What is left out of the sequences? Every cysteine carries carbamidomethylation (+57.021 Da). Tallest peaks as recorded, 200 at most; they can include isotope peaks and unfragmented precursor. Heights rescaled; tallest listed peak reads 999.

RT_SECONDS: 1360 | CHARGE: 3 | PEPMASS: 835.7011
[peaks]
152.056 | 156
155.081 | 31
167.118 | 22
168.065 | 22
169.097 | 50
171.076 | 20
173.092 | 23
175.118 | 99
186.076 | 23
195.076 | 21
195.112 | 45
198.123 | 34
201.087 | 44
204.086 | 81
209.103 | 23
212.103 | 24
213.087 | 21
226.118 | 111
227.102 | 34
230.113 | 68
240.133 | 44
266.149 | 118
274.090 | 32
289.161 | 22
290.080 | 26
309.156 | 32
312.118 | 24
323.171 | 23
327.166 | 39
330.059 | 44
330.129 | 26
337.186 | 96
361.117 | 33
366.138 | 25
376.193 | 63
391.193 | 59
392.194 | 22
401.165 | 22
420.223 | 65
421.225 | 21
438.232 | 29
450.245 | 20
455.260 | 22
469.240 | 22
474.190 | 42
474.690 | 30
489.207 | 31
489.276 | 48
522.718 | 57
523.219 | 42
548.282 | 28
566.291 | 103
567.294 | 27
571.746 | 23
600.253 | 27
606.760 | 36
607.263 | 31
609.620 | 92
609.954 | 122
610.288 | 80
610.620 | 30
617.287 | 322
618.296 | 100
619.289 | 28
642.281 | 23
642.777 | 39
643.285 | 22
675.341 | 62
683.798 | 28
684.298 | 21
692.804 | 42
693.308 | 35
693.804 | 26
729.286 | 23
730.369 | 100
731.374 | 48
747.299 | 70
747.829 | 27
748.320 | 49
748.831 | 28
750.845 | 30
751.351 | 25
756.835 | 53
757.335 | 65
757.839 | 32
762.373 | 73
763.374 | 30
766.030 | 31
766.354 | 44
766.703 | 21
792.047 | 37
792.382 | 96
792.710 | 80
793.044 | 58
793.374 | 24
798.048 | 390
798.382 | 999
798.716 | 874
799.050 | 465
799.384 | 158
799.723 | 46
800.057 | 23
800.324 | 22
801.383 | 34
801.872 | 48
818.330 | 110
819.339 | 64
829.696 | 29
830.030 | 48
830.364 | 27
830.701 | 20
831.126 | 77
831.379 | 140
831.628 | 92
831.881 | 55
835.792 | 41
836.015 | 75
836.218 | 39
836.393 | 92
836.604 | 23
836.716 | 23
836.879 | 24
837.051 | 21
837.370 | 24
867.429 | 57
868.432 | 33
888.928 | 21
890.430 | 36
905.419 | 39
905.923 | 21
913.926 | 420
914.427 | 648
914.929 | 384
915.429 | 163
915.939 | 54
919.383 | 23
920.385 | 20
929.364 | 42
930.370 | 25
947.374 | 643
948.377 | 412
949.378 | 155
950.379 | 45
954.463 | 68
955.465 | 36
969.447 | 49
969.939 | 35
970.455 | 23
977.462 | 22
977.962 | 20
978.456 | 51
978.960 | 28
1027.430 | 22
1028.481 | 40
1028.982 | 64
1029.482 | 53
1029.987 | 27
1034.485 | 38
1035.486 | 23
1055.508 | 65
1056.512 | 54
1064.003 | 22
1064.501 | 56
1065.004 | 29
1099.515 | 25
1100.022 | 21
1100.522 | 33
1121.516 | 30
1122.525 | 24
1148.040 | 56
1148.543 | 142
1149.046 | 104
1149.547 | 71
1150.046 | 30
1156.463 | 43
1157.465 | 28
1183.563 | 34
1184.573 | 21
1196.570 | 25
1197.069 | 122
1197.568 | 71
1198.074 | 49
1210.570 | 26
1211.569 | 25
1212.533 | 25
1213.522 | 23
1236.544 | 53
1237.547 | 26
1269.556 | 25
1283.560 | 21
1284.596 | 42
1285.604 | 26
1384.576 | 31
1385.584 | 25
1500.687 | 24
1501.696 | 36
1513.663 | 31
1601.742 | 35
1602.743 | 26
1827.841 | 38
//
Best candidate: HALQNSDCTELDSGSQSGELSNR
Confidence in the match: very likely, 90%
Could also be: -
Modified residues: only the fixed ones
Chemical formula: C97H157N33O43S
Calculated monoisotopic mass: 2504.0834 Da
Bond coverage: 15 of 22
Stretches of unproven order: H1-A2, L3-Q4, N5-T9, G18-E19
Fragment ions: 175.12 (y1), 209.10 (b2), 289.16 (y2), 376.19 (y3), 450.25 (b4), 489.28 (y4), 675.34 (y6), 762.37 (y7), 763.37 (y7+i), 829.70 (prec-H2O^3), 830.03 (prec-NH3^3), 830.36 (prec-NH3^3+i), 830.70 (prec-NH3^3+2i), 890.43 (y8), 919.38 (y17-NH3^2), 977.46 (y9), 1027.43 (b9), 1034.49 (y10), 1035.49 (y10+i), 1121.52 (y11), 1122.53 (y11+i), 1156.46 (b10), 1157.47 (b10+i), 1236.54 (y12), 1237.55 (y12+i), 1269.56 (b11), 1384.58 (b12), 1385.58 (b12+i)
Looks chimeric with: KCEAEEAEPPAATQPQTSETQTSHLPESER, charge 4, m/z 835.38; its peaks: 391.19 (y3), 617.29 (y5), 730.37 (y6), 747.30 (b6), 818.33 (b7), 867.43 (y7), 947.37 (b8), 954.46 (y8), 1055.51 (y9), 1183.56 (y10), 1283.56 (b12), 1500.69 (y13), 1601.74 (y14)

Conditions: Proteins were proteolysed with trypsin. Tandem mass spectra were obtained by HCD.